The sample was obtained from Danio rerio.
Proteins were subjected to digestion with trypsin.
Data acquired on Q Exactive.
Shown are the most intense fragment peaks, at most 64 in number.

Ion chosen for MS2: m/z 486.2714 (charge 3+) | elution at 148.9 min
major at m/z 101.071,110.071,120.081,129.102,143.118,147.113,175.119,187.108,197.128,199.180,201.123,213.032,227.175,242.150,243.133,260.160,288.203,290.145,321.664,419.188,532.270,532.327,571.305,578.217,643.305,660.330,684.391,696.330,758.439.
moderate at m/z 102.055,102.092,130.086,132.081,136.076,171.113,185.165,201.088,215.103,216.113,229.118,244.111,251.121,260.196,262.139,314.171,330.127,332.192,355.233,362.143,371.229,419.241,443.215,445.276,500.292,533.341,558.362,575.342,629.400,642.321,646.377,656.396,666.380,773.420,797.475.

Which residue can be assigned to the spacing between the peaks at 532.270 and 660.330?
Observed difference: 128.060. Matching residue: glutamine (Q). Residue mass: 128.059.

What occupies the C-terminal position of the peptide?
Residue: arginine (R).

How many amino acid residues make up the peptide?
The peptide has 12 residues.

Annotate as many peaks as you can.
175.119	y1 +R
290.145	y2 +D
419.188	y3 +E
532.270	y4 +I
660.330	y5 +Q
773.420	y6 +L
371.229	b3 +KLE
571.305	b5 +AE
684.391	b6 +L
797.475	b7 +L
642.321	y5-H2O
643.305	y5-NH3
321.664	y5-H2O^2
666.380	b6-H2O
656.396	a6
314.171	internal LEA
330.127	internal EAE
355.233	internal LLQ
443.215	internal LEAE
101.071	imm(Q)
102.055	imm(E)

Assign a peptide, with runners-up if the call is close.
KLEAELLQIEDR, very high
Likely also present: DVEALLNAK (2+), giving y1 147.113, b2 215.103, y3 332.192, y4 445.276, y5 558.362, y6 629.400, y7 758.439